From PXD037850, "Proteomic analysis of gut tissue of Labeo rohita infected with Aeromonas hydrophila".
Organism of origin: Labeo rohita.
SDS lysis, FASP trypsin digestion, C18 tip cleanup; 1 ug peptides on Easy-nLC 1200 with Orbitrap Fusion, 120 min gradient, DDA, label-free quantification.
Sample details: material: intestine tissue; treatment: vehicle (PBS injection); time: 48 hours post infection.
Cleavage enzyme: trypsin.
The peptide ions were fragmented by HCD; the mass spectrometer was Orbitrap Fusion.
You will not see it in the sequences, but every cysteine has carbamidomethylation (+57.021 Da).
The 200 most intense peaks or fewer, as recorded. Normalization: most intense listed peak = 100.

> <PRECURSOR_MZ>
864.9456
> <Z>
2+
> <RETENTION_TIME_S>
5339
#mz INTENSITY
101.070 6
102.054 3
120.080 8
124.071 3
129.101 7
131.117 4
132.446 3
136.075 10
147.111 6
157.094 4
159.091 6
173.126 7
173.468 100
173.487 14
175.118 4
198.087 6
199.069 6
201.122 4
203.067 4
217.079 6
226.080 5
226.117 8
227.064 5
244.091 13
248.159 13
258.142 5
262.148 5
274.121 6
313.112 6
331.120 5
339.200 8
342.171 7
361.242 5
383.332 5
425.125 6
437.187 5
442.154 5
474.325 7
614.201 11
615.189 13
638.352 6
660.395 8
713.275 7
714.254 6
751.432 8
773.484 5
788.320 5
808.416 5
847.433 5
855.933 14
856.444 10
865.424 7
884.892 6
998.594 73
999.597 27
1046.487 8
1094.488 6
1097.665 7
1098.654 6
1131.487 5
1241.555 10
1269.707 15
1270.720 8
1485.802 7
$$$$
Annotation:
147.111: y1
248.159: y2
361.242: y3
474.325: y4
660.395: y5
773.484: y6
998.594: y8
1097.665: y9
1269.707: y11
244.091: b2
331.120: b3
129.101: y1-H2O
226.080: b2-H2O
227.064: b2-NH3
313.112: b3-H2O
442.154: b4-H2O
614.201: b6-H2O
615.189: b6-NH3
713.275: b7-H2O
714.254: b7-NH3
101.070: a1
855.933: precursor-H2O 2+
199.069: internal-SE-H2O
217.079: internal-SE
226.117: internal-PQ
339.200: internal-PQL
102.054: E immonium
159.091: W immonium
999.597: y8 M+1
1270.720: y11 M+1
Hits:
* QDSEGDVPQLWLLTK	99%
PTMs: none; Bond coverage: 11 of 14; From protein: E3 ubiquitin-protein ligase TRIM39 (H4Q32_003086, A0ABQ8MPL8); Residues: 199-213